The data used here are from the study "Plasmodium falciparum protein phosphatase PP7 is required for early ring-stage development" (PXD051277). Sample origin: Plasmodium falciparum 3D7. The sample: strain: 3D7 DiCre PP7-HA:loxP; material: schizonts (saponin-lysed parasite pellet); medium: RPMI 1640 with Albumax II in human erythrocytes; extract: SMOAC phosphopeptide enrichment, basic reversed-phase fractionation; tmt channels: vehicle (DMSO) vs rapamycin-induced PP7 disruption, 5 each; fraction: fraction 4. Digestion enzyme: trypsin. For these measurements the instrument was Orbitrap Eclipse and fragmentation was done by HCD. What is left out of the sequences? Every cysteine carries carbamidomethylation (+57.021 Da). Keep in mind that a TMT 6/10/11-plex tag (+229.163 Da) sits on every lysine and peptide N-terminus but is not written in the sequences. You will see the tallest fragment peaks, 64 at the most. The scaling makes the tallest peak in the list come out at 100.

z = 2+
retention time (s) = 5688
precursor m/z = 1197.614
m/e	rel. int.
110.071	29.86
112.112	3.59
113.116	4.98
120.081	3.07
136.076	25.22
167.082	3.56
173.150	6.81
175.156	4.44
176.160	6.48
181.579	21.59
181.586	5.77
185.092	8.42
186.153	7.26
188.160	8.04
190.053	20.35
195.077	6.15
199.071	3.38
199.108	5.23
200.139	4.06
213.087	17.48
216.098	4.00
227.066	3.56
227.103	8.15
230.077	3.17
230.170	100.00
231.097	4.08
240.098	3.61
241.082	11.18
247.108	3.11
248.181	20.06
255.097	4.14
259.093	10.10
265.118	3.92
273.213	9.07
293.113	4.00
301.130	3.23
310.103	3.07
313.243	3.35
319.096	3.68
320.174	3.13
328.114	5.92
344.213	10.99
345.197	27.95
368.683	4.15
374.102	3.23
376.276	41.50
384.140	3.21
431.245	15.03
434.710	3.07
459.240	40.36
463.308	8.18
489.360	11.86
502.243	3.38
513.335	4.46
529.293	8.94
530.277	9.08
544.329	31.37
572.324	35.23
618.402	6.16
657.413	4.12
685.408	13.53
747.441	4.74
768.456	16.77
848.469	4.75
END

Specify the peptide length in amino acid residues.
The peptide has 16 residues.

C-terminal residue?
Residue: lysine (K).

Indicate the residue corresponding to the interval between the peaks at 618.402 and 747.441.
A gap of 129.039 fits glutamate (E), residue mass 129.043.

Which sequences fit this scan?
{"DNLIYNDDNNNIEELK": "99%"}

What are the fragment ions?
intact tag 230.170 | y1 376.276 | b2 459.240 | b3 572.324 | a3 544.329 | b1 345.197 | immonium Y 136.076 | a2 431.245 | b4 685.408 | y2 489.360 | y3 618.402 | b5 848.469 | y4 747.441 | a4 657.413

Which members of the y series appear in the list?
y1, y2, y3 and y4.